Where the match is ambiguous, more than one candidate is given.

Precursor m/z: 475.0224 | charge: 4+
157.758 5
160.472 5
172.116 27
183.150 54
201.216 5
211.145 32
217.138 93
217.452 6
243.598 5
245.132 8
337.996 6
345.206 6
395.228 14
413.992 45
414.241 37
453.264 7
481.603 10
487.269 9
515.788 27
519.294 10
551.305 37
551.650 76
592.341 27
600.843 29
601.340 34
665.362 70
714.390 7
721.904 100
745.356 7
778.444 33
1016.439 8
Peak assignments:
515.788,y8 2+
551.305,y9 2+
600.843,y10 2+
665.362,y11 2+
721.904,y12 2+
481.603,y12 3+
778.444,y13 2+
519.294,y13 3+
551.650,y14 3+
413.992,y14 4+
245.132,b2
217.138,a2
183.150,int(LP-CO)
211.145,int(LP)
414.241,y14 4+ M+1
601.340,y10 2+ M+1
Peptide call: MLPLLEVAEKEREALR - very likely, 90%
Modified residues: none; Molecular formula: C83H145N23O25S; Monoisotopic mass: 1896.0503 Da; Cleavages seen: 7 of 15; Protein match: Olfactomedin-like protein 3 (OLFML3, Q9NRN5); Location: 62-77; Precursor neutral mass: 1896.060 Da; Residues whose order the peaks leave open: M1-L2, E9-R16

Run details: Sample origin: Homo sapiens. For digestion, trypsin was used. Precursors were fragmented using HCD.